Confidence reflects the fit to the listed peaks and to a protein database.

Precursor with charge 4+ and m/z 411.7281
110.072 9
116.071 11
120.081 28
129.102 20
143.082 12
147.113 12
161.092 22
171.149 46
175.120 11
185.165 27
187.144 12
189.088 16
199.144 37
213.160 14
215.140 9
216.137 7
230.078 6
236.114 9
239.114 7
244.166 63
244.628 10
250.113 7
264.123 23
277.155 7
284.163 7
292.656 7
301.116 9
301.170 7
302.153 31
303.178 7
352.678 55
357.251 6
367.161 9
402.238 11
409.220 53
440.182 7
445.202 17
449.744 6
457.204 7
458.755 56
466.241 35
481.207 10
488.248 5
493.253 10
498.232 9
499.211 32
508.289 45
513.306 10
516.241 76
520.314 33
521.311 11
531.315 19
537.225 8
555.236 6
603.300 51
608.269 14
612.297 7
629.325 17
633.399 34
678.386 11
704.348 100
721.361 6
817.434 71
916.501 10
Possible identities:
#1 SKDNAIVVITHYQR - 0.99
Elemental formula: C72H118N22O22
Theoretical neutral mass: 1642.8791 Da
Explained intensity: 65%
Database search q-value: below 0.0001
Stretches of unproven order: S1-K2, D3-N4
Labelled peaks: 110.072: imm H, 171.149: VV-CO internal, 175.120: y1, 185.165: IV-CO internal, 187.144: IT-CO internal, 199.144: VV internal, 213.160: IV internal, 215.140: IT internal, 216.137: b2, 230.078: DN internal, 239.114: TH internal, 250.113: b5-NH3++, 301.116: DNA internal, 302.153: y4++, 303.178: y2, 352.678: y5++, 409.220: y6++, 445.202: b4, 458.755: y7++, 466.241: y3, 488.248: a5, 498.232: b5-H2O, 499.211: b5-NH3, 508.289: y8++, 516.241: b5, 603.300: y4, 612.297: b6-NH3, 629.325: b6, 704.348: y5, 817.434: y6, 916.501: y7

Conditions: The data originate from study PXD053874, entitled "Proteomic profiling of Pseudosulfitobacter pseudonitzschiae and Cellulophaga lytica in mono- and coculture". Species listed for the study: Cellulophaga lytica and Pseudosulfitobacter pseudonitzschiae. Recorded for this sample: material: cells from agar colonies; medium: RMAR agar (1.2% agar). Proteolysis: trypsin. MS2 spectra: HCD, acquired on Orbitrap Exploris 480.